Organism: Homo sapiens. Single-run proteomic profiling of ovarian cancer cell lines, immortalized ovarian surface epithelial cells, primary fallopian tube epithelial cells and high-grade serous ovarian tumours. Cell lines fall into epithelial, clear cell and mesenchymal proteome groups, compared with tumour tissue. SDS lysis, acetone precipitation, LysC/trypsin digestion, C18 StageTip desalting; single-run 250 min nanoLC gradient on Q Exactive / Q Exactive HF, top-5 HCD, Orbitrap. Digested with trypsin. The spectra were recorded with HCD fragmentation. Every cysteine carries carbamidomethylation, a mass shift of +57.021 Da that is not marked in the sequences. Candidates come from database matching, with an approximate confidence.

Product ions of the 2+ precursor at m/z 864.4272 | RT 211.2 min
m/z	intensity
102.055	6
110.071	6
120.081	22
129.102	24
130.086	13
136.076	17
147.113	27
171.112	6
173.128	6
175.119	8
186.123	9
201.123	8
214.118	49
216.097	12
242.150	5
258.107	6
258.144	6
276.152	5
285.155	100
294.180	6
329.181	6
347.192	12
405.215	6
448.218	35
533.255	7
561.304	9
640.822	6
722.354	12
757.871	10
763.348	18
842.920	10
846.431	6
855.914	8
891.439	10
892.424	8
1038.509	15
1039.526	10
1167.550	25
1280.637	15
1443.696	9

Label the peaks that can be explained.
147.113 y1 +K | 276.152 y2 +E | 347.192 y3 +A | 533.255 y5 +AD | 763.348 y7 +TE | 891.439 y8 +K | 1038.509 y9 +F | 1167.550 y10 +E | 1280.637 y11 +I | 640.822 y11²⁺ | 1443.696 y12 +Y | 722.354 y12²⁺ | 757.871 y13²⁺ +A | 214.118 b2 +[Carbamyl]-GI | 285.155 b3 +A | 448.218 b4 +Y | 561.304 b5 +I | 129.102 y1-H2O | 130.086 y1-NH3 | 258.144 y2-H2O | 329.181 y3-H2O | 186.123 a2 | 855.914 prec-NH3²⁺ | 258.107 int ADA | 405.215 int EFK | 102.055 E immonium | 120.081 F immonium | 136.076 Y immonium

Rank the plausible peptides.
[Carbamyl]-GIAYIEFKTEADAEK
Chance of being right: 0.99